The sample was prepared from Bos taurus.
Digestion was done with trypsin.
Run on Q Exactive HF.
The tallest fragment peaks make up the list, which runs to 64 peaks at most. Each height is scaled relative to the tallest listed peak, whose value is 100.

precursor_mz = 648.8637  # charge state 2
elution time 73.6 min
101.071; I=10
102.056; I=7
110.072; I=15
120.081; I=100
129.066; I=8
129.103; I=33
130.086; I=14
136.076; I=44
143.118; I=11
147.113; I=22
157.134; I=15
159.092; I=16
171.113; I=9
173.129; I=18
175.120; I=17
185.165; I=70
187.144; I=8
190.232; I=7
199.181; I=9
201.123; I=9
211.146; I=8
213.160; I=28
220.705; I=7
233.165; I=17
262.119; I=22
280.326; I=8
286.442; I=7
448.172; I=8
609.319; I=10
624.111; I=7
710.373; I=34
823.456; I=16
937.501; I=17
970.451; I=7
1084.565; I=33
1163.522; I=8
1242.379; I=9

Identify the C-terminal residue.
That is lysine (K).

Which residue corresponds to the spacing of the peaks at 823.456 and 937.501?
gap=114.045; residue=asparagine (N); residue mass=114.043

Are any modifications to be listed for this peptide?
No, none.

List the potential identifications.
VLFNITFDSIK, near certain, 99%

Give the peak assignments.
120.081 is imm(F) | 129.103 is y1-18 | 130.086 is y1-17 | 147.113 is y1 | 173.129 is int. SI-28 | 185.165 is a2 | 201.123 is int. SI | 213.160 is b2 | 262.119 is int. FN | 710.373 is y6 | 823.456 is y7 | 937.501 is y8 | 1084.565 is y9